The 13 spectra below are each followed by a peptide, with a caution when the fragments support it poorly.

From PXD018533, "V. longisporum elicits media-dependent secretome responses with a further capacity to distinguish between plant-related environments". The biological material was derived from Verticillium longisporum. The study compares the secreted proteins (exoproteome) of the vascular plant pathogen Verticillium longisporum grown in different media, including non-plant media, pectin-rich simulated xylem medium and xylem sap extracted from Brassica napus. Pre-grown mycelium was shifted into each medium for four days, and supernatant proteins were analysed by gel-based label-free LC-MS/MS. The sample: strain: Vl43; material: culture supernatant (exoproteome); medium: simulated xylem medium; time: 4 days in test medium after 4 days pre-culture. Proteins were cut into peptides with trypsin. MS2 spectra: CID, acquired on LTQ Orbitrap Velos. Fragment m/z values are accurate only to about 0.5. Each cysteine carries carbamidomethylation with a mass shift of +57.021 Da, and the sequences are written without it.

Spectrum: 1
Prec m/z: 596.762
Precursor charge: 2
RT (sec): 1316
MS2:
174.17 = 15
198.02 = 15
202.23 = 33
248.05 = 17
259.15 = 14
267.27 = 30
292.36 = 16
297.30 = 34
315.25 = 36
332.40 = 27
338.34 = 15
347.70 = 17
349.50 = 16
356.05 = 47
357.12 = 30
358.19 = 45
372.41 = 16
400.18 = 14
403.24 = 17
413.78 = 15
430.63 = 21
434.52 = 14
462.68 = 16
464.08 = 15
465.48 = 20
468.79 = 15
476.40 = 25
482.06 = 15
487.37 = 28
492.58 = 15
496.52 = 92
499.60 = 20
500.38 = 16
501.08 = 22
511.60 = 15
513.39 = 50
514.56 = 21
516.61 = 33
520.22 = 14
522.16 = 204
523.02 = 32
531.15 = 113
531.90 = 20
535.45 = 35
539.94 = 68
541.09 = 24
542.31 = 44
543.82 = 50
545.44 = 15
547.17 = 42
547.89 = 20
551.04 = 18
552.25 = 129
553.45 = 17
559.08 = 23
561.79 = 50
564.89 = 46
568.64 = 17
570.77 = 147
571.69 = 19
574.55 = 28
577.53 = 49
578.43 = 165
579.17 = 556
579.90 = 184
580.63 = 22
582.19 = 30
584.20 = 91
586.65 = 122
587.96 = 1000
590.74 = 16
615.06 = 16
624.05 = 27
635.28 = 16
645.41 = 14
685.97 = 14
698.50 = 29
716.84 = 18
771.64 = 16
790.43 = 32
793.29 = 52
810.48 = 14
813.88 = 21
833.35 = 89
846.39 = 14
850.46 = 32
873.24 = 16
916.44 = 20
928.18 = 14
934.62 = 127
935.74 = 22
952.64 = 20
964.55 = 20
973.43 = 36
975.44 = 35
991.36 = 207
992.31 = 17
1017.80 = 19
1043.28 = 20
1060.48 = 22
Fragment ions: nothing assigned
Putative peptide: not identified
Measured neutral mass: 1191.509 Da

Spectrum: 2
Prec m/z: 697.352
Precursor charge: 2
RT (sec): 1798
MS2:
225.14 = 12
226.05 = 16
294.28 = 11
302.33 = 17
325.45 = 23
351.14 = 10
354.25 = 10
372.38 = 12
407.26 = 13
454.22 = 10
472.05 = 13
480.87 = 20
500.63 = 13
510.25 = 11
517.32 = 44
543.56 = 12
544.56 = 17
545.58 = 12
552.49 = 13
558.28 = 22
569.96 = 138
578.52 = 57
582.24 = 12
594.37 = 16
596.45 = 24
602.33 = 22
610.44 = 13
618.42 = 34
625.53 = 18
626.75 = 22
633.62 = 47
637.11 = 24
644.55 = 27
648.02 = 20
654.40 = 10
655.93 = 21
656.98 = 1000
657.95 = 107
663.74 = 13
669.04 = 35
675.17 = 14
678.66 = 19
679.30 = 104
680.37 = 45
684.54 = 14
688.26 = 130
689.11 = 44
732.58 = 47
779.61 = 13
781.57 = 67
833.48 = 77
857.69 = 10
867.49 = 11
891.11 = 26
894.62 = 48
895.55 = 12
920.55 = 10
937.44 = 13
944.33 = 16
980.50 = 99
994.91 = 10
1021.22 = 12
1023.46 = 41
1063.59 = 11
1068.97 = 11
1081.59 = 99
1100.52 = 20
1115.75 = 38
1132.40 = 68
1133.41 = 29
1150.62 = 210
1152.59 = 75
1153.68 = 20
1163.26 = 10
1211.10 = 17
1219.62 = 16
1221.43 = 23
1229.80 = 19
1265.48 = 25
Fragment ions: nothing assigned
Putative peptide: unassigned
Measured neutral mass: 1392.689 Da

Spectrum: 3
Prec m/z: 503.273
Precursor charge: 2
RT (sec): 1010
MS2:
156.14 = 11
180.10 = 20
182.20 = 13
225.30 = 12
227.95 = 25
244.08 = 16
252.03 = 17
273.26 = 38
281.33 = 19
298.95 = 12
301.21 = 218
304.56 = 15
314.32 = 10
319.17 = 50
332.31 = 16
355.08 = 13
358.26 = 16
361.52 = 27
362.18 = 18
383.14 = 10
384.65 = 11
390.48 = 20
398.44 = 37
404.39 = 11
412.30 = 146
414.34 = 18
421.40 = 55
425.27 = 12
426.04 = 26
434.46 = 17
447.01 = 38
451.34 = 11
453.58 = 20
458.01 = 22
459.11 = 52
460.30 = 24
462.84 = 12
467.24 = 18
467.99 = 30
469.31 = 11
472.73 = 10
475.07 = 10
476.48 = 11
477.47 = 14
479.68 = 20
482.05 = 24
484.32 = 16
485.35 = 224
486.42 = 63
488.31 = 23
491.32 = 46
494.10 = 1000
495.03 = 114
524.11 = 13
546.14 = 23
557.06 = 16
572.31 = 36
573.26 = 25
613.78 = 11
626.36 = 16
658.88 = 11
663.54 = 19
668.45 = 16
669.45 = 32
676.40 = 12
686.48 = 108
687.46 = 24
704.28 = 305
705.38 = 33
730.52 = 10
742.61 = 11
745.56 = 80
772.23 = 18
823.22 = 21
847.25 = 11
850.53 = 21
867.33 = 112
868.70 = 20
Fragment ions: 494.10 is precursor-H2O²⁺; 546.14 is b5; 745.56 is y7
Putative peptide: LM[Oxidation]ATIQGQK
Confidence: 30%
Alternative assignments: anything else, 70%
Measured neutral mass: 1004.531 Da

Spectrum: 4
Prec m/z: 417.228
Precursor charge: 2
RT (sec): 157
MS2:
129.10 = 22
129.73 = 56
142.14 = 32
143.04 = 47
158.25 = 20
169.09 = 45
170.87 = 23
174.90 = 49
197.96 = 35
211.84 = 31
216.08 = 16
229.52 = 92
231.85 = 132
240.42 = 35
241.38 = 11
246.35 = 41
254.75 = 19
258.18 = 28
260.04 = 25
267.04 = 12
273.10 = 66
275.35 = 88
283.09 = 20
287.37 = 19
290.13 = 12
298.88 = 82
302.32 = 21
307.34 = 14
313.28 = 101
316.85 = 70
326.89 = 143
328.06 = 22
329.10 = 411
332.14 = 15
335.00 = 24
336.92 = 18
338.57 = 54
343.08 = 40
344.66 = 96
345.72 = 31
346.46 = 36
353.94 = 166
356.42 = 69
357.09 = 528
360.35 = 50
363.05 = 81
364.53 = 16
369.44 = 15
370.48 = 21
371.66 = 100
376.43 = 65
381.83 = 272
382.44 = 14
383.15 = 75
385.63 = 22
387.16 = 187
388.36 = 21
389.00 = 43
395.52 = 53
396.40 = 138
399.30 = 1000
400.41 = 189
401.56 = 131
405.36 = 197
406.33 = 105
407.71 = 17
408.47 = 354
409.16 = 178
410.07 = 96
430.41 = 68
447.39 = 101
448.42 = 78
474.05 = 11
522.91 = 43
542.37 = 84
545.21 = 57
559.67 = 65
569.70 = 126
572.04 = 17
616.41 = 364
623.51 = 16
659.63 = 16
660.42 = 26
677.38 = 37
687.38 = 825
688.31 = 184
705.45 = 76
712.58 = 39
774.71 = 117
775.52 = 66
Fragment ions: 275.35 is y3; 387.16 is b3; 388.36 is b3 isotope; 408.47 is precursor-H2O²⁺; 447.39 is y5; 542.37 is b5-NH3; 616.41 is b6; 660.42 is y7-NH3; 677.38 is y7; 687.38 is b7; 688.31 is b7 isotope
Putative peptide: RTEATGAK
Confidence: 85%
Alternative assignments: anything else, 15%
Chemical formula: C33H60N12O13; Calculated monoisotopic mass: 832.4403 Da; Cleavages seen: 5 of 7; Measured neutral mass: 832.441 Da; Order not shown by the fragments: T2-E3, A4-T5

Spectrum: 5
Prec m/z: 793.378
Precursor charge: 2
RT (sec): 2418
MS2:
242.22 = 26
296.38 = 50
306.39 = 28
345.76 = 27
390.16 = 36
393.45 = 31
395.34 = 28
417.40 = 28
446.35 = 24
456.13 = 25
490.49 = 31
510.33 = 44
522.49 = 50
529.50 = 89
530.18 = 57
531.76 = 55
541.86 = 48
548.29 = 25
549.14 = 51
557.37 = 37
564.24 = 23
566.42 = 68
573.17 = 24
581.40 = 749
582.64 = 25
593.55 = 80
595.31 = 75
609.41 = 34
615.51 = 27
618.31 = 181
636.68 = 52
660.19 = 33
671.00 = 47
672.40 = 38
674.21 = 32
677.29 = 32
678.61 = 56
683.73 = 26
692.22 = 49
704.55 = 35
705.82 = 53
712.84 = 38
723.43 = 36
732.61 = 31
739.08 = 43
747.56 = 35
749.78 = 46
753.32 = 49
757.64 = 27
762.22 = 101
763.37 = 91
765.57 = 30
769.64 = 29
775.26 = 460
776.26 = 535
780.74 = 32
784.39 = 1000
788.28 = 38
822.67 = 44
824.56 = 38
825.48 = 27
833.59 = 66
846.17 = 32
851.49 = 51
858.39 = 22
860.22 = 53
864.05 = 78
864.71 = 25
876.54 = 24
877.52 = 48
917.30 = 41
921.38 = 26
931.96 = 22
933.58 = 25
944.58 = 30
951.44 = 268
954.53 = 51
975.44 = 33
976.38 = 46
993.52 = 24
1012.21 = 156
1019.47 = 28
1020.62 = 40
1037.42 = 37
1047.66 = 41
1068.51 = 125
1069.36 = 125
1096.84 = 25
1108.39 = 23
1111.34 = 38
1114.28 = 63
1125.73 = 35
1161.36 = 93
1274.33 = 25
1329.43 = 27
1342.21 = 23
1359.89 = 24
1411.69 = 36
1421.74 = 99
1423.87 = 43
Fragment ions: 390.16 is y3-NH3; 618.31 is b5-NH3; 692.22 is y6; 762.22 is b7-NH3; 784.39 is precursor-H2O²⁺; 951.44 is y9; 976.38 is b9-NH3; 1161.36 is b11-H2O; 1329.43 is y12; 1421.74 is b13-H2O
Putative peptide: QQTNYSGDVADFIK
Confidence: 90%
Alternative assignments: none found
Chemical formula: C69H104N18O25; Calculated monoisotopic mass: 1584.7420 Da; Cleavages seen: 3 of 13; Measured neutral mass: 1584.741 Da; Order not shown by the fragments: T3-Y5, S6-D8, V9-K14

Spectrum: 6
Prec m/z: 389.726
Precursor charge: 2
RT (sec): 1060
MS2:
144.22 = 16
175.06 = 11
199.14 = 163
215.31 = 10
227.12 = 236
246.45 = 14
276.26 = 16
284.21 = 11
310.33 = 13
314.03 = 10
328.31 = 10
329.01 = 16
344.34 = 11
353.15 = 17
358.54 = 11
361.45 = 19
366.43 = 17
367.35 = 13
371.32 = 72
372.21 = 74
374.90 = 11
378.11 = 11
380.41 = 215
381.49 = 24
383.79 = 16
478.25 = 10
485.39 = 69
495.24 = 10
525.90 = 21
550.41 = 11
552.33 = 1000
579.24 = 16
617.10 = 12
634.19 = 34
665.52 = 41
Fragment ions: 199.14 is a2; 227.12 is b2; 371.32 is b4; 380.41 is precursor-H2O²⁺; 552.33 is y5; 665.52 is y6
Putative peptide: LIGSFNK
Confidence: 75%
Alternative assignments: anything else, 25%
Measured neutral mass: 777.437 Da

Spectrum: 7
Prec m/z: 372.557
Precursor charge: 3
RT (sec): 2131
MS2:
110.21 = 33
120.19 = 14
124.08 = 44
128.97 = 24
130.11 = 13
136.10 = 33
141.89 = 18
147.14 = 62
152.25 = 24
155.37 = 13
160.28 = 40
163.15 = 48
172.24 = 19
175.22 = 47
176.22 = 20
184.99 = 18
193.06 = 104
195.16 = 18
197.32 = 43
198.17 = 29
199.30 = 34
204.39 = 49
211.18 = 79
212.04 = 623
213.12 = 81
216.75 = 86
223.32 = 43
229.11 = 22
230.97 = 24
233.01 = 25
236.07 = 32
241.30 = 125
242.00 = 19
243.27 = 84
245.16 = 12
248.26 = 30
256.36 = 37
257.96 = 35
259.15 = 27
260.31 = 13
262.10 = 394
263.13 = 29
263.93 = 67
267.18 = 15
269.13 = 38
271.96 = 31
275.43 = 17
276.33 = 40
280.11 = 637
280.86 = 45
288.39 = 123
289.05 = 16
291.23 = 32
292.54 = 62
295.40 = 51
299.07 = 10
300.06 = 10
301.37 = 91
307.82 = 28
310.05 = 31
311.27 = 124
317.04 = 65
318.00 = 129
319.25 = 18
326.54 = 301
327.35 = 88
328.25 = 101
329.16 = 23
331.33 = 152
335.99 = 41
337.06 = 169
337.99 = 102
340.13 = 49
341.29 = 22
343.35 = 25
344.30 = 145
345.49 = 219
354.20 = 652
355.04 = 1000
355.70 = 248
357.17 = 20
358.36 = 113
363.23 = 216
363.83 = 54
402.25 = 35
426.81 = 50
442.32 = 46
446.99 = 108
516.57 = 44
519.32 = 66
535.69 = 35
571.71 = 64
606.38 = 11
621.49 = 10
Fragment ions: nothing assigned
Putative peptide: unidentified
Measured neutral mass: 1114.649 Da

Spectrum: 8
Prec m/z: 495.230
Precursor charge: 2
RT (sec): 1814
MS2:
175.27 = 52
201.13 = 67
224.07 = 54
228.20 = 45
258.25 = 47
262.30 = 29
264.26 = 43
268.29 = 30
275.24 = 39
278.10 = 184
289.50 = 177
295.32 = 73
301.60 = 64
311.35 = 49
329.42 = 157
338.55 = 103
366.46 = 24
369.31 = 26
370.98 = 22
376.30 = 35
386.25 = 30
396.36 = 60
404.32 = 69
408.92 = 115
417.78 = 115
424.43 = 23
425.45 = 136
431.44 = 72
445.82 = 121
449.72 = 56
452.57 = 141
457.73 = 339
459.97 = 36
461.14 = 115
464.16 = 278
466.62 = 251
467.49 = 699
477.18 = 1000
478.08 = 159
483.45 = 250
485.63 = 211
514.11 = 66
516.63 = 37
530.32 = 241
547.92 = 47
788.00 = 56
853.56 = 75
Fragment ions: nothing assigned
Putative peptide: unidentified
Measured neutral mass: 988.445 Da

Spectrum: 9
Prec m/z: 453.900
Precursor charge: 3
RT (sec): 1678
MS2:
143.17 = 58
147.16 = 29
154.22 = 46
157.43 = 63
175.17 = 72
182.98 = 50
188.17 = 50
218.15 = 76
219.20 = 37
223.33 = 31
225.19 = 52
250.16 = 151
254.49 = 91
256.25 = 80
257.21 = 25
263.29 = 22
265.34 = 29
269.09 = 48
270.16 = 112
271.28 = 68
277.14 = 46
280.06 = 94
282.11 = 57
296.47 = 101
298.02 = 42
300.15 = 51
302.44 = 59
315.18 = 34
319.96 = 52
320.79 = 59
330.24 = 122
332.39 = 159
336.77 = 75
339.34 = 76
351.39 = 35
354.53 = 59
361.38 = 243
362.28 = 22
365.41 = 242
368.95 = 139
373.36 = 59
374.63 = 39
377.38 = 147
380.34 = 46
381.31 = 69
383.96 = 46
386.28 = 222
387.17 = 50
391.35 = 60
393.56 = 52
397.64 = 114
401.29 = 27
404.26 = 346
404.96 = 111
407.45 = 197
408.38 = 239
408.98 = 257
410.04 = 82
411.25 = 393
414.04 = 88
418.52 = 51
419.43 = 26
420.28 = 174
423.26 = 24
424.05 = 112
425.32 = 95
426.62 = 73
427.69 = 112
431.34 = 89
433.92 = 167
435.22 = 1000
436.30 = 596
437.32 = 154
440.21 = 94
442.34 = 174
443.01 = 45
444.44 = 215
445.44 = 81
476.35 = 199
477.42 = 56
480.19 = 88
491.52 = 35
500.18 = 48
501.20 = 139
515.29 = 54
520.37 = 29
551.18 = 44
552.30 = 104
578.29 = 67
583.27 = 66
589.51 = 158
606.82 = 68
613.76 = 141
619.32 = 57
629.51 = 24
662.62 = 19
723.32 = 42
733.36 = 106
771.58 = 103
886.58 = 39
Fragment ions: nothing assigned
Putative peptide: unidentified
Measured neutral mass: 1358.678 Da

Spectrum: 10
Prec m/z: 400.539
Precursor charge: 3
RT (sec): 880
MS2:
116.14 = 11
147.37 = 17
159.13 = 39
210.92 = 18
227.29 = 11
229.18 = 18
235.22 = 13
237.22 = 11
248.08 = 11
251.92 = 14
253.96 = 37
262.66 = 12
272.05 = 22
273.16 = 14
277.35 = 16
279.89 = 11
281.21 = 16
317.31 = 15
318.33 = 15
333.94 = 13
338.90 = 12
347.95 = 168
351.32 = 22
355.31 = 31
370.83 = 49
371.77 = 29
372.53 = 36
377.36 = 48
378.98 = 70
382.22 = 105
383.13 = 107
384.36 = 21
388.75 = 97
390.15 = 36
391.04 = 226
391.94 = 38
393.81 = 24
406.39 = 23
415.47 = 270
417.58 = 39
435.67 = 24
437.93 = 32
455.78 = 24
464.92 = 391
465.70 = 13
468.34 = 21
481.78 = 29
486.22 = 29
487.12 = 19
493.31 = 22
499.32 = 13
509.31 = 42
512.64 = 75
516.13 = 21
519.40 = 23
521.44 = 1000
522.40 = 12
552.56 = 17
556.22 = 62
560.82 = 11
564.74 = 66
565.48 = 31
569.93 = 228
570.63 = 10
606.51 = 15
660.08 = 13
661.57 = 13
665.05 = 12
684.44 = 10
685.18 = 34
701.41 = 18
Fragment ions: 159.13 is b2; 272.05 is b3; 347.95 is y10³⁺; 382.22 is b8-H2O²⁺; 391.04 is b8²⁺; 415.47 is y8²⁺; 464.92 is y9²⁺; 521.44 is y10²⁺
Putative peptide: ASLVGHTDSNAK
Confidence: 90%
Alternative assignments: none found
Chemical formula: C49H82N16O19; Calculated monoisotopic mass: 1198.5942 Da; Cleavages seen: 4 of 11; Measured neutral mass: 1198.595 Da; Order not shown by the fragments: A1-S2, G5-D8, S9-K12

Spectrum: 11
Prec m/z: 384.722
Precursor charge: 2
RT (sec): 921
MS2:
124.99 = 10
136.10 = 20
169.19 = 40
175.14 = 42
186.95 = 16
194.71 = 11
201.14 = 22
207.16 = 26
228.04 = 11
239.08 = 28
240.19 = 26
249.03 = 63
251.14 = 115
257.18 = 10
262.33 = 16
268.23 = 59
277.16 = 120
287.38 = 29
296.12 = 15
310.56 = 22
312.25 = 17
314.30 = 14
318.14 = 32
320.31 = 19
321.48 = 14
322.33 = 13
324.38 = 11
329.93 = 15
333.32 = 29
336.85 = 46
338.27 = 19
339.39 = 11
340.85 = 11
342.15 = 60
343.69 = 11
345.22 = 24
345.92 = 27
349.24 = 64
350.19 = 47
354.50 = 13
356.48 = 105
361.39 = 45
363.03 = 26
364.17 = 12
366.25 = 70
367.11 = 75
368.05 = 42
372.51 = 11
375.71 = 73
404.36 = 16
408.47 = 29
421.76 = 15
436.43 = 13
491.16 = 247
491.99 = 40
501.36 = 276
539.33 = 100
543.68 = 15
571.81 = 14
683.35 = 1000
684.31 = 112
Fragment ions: nothing assigned
Putative peptide: no reliable match
Measured neutral mass: 767.429 Da

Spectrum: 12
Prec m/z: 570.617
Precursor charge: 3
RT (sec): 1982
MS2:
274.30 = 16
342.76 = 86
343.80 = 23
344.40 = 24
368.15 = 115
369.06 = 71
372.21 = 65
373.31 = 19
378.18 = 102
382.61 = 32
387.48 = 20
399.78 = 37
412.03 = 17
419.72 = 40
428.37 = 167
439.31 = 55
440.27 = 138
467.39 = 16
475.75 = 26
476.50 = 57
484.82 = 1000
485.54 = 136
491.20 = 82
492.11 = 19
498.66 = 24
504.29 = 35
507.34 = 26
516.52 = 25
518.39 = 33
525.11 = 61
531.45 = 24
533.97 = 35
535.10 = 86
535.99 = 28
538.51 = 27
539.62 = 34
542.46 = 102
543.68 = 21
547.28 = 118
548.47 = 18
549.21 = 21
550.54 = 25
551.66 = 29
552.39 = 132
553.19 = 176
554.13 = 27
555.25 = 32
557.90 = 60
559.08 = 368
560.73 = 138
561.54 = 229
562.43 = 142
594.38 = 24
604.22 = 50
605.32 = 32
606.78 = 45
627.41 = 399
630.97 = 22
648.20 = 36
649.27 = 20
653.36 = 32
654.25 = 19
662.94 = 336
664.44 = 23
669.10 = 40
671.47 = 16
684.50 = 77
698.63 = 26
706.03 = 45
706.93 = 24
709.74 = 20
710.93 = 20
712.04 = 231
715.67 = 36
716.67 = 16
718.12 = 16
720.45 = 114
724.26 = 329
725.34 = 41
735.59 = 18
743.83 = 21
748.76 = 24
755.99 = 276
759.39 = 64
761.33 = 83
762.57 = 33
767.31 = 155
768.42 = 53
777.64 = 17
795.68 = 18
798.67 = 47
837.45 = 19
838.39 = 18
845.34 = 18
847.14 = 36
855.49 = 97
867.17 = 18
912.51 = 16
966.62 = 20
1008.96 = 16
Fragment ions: nothing assigned
Putative peptide: no reliable match
Measured neutral mass: 1708.829 Da

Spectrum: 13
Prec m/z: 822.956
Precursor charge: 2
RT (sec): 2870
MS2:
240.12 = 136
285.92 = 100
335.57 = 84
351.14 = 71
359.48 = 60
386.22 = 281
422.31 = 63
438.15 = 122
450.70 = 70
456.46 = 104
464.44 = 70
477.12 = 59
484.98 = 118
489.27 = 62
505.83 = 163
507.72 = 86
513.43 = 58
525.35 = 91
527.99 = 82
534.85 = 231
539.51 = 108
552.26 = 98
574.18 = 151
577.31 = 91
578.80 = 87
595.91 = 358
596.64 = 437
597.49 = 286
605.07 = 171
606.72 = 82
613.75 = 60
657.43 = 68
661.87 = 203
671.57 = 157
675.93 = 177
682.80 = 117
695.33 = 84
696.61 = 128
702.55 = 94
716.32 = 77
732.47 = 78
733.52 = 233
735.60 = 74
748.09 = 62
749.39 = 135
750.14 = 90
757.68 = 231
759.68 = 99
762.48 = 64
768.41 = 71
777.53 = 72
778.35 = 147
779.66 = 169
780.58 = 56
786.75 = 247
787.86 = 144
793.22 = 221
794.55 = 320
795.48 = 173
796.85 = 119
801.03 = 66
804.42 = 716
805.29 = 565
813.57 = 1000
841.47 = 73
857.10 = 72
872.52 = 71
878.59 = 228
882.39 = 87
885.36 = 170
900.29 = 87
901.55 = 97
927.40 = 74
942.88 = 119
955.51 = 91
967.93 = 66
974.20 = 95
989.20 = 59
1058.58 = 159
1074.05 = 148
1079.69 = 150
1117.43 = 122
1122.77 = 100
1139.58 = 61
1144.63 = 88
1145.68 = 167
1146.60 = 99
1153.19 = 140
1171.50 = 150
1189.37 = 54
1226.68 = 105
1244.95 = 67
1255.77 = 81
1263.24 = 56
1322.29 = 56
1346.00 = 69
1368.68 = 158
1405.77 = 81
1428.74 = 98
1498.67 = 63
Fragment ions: 456.46 is y4; 716.32 is b7; 757.68 is y7; 779.66 is y15²⁺; 1058.58 is y10 or b11-H2O; 1145.68 is y11; 1146.60 is y11 isotope; 1171.50 is b12-H2O; 1498.67 is b15
Putative peptide: SLVSISEDGTSLPVIK
Confidence: 80%
Alternative assignments: anything else, 20%
Measured neutral mass: 1643.897 Da